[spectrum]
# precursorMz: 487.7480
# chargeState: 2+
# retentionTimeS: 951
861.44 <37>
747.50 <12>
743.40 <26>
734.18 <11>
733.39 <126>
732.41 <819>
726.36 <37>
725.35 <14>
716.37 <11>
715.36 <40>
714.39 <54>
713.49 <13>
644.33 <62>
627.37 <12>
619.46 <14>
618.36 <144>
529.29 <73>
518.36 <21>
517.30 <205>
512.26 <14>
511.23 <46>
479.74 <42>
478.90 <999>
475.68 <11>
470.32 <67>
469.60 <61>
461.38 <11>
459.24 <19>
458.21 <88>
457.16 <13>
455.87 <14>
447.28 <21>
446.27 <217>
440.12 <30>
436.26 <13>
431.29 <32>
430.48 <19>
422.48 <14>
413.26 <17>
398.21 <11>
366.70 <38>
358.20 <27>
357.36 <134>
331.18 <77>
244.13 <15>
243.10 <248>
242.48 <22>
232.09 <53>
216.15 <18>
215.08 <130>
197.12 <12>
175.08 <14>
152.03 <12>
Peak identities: 232.09 [y2 +GR], 331.18 [y3 +V], 446.27 [y4 +D], 517.30 [y5 +A], 618.36 [y6 +T], 732.41 [y7 +N], 366.70 [y7++], 861.44 [y8 +E], 431.29 [y8++], 243.10 [b2 +LE], 357.36 [b3 +N], 458.21 [b4 +T], 529.29 [b5 +A], 644.33 [b6 +D], 743.40 [b7 +V], 714.39 [y7-H2O], 511.23 [b5-H2O], 726.36 [b7-NH3], 215.08 [a2 or y2-NH3], 478.90 [p-H2O++], 358.20 [b3 isotope], 447.28 [y4 isotope], 459.24 [b4 isotope], 518.36 [y5 isotope], 619.46 [y6 isotope], 733.39 [y7 isotope]
Putative IDs: {"LENTADVGR": 0.99}
Mods: none; Theoretical neutral mass: 973.4829 Da; Matched intensity: 87%; Bonds covered: 7 of 8; Precursor neutral mass: 973.481 Da; Order taken from the database: G8-R9

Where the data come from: Recorded for this sample: run type: fraction series; organism: Methanosaeta and Candidatus Velamenicoccus archaeovorus (enrichment culture); material: cells; medium: methanogenic medium with limonene as carbon source; fraction: gel slice 10. Peptides were generated by digestion with trypsin. Precursors were fragmented using CID; instrument: LTQ Orbitrap Velos. The fragment scans are low resolution (about ±0.5 m/z).